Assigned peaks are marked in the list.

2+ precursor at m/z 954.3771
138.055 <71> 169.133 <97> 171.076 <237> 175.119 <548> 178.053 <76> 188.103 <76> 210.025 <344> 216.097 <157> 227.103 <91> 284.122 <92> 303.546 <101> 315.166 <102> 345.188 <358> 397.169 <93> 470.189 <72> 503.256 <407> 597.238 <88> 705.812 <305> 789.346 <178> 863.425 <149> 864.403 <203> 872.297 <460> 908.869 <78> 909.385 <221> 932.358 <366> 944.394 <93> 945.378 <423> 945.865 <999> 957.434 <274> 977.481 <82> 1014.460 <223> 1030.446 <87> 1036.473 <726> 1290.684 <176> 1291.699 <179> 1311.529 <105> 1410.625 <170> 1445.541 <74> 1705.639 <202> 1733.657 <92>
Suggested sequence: not identified

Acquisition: The sample is from Homo sapiens. Human aortic valve leaflets from heart transplant donors (controls) and from patients with calcific aortic valve disease, the latter split into noncalcified and calcified regions, were profiled by extracellular matrix proteomics to study hyalectan remodelling. This dataset holds the guanidine hydrochloride (core matrisome) extracts. enzyme=trypsin. Acquired on Q Exactive HF with HCD.